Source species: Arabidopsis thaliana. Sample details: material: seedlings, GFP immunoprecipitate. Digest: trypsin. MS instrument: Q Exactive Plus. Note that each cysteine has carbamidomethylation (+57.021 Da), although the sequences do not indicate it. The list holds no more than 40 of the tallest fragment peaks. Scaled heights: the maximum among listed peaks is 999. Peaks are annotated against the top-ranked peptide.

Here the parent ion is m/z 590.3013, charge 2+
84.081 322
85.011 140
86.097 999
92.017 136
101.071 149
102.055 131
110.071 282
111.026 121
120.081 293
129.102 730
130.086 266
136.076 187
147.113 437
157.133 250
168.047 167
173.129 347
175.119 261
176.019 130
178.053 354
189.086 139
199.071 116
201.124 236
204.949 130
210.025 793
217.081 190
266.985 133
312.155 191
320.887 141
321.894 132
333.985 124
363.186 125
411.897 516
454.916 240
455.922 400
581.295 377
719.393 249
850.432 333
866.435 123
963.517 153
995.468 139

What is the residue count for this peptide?
Its length is 10 residues.

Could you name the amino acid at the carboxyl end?
Lysine, K.

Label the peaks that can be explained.
| m/z | ion |
|---|---|
| 147.11 | y1 +K |
| 363.19 | y3 +SE |
| 719.39 | y6 +DKI |
| 850.43 | y7 +M |
| 963.52 | y8 +L |
| 217.08 | b2 +ES |
| 129.10 | y1-H2O |
| 130.09 | y1-NH3 |
| 199.07 | b2-H2O |
| 312.16 | b3-H2O |
| 102.06 | a1 |
| 189.09 | a2 |
| 581.30 | parent-H2O(2+) |
| 84.08 | K-NH3 immonium |
| 86.10 | L/I immonium |

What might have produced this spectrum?
ESLMDKISEK
Match confidence: 99%

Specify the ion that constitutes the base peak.
The peak at m/z 86.097 is assigned to L/I immonium, which represents the immonium ion of leucine or isoleucine.

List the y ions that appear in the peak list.
y1, y3, y6, y7 and y8.

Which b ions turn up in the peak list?
b2.

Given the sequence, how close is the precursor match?
Since the calculated m/z is 590.2999, the error works out to +2.3 ppm.